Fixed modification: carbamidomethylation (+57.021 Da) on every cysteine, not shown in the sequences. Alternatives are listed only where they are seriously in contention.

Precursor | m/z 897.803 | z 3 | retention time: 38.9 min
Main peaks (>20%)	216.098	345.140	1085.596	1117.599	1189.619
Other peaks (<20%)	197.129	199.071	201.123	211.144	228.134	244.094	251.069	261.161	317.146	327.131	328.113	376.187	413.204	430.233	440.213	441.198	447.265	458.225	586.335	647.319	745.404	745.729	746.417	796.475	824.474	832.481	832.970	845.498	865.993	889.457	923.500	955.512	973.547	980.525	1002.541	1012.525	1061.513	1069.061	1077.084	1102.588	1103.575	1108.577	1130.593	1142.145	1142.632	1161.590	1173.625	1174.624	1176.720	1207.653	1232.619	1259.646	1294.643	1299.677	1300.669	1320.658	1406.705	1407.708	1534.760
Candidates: {"TNEIPLNDM[Oxidation]PSMRPAVLPLPSINR": "65%", "TNEIPLNDMPSM[Oxidation]RPAVLPLPSINR": "25%"}
Positional isomers that this scan does not fully resolve.
Source protein: Uncharacterized protein (pdam_00011478, A0A3M6TUQ3)
Observed mass: 2690.387 Da
Interpreted peaks (best match): b2-NH3 199.071, SI internal 201.123, IP internal 211.144, b2 216.098, LN internal 228.134, NE internal 244.094, a3 317.146, b3-H2O 327.131, b3-NH3 328.113, b3 345.140, a4 430.233, b4-H2O 440.213, b4-NH3 441.198, b4 458.225, y5 586.335, y7 796.475, y15 2+ 824.474, y17-CH4SO 2+ 923.500, y17 2+ 955.512, y18-CH4SO 2+ 980.525, y18 2+ 1012.525, y19 2+ 1069.061, y20-CH4SO 2+ 1085.596, y20-H2O 2+ 1108.577, y20 2+ 1117.599, y11 1176.720

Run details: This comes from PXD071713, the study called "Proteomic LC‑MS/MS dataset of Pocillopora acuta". The biological material was derived from Pocillopora acuta. Sample details: material: whole larvae (pool of 10); time: stage 4 settler. Protein cleavage by trypsin. Tandem mass spectra were obtained on Q Exactive HF by means of HCD fragmentation.